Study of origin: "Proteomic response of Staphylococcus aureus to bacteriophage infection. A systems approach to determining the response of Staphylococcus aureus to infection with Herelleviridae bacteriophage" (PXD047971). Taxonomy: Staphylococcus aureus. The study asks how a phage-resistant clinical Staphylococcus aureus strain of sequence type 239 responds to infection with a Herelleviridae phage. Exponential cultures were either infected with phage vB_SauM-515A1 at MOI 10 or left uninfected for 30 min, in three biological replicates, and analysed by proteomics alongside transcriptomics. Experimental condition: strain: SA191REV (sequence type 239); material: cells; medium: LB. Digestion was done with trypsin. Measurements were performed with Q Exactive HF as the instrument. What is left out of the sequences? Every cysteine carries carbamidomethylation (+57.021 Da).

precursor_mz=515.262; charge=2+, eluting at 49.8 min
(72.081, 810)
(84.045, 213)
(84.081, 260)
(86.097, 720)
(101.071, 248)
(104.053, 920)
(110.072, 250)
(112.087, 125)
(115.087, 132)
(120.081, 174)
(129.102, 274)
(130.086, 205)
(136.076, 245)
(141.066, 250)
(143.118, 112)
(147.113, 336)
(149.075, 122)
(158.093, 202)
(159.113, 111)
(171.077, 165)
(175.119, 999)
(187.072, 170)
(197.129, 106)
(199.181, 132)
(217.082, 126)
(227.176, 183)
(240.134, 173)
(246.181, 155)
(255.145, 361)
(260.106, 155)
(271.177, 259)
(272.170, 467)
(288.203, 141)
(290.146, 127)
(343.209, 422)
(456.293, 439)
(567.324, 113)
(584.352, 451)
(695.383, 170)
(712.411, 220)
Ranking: {"ADMQQLAPR": "confident"}
Bond coverage: 7 of 8
From protein: ATP-dependent helicase/nuclease subunit A (addA, Q99VC3)
Organism: Staphylococcus aureus
Fragment assignments:
Imm-Q-17 84.045
Imm-L/I 86.097
Imm-Q 101.071
Imm-M 104.053
Imm-R-17 112.087
y1-17 158.093
y1 175.119
b2 187.072
y2-17 255.145
int MQ 260.106
y2 272.170
y3 343.209
y4 456.293
y5-17 567.324
y5 584.352
y6-17 695.383
y6 712.411